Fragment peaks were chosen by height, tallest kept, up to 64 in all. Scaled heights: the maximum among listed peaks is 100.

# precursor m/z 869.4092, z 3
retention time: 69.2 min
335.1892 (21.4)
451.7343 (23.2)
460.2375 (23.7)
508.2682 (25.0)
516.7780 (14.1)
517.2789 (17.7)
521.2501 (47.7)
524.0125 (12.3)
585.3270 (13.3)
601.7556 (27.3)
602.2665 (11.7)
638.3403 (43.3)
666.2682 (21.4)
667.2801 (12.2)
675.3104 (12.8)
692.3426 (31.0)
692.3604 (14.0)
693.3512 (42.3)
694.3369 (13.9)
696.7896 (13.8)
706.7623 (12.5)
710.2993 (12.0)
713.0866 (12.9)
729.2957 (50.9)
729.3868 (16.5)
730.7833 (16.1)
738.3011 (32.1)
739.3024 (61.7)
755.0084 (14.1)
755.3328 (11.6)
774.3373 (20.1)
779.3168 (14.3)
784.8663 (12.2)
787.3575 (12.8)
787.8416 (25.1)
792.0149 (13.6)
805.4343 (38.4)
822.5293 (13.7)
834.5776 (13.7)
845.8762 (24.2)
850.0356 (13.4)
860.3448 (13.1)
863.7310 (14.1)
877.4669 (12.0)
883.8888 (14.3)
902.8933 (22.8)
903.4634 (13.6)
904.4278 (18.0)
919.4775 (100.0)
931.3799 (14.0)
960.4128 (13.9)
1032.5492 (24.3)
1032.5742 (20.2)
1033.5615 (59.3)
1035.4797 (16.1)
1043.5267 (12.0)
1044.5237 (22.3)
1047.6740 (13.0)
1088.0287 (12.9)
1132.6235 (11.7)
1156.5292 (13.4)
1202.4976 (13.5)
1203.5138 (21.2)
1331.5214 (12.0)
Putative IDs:
1) EGNDLYHEMIESGVINLK(carb)DATSK	0.35
Matched peaks: 335.1892 y3, 521.2501 y5, 692.3604 y6, 805.4343 y7, 919.4775 y8, 460.2375 y8 2+, 1032.5742 y9, 516.7780 y9 2+, 638.3403 y12 2+, 1202.4976 b10, 601.7556 b10 2+, 1331.5214 b11, 666.2682 b11 2+, 738.3011 b13 2+, 787.8416 b14 2+, 451.7343 y8-NH3 2+, 508.2682 y9-NH3 2+, 694.3369 y13-NH3 2+, 729.2957 b13-H2O 2+, 779.3168 b14-NH3 2+, 863.7310 prec-NH3 3+, 517.2789 y9 2+ M+1

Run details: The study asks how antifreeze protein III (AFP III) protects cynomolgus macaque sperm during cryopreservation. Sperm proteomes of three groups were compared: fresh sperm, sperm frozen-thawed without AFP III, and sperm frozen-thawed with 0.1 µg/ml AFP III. The sample: organism: Macaca fascicularis; material: sperm. Enzyme used for proteolysis: trypsin. Run on timsTOF Pro.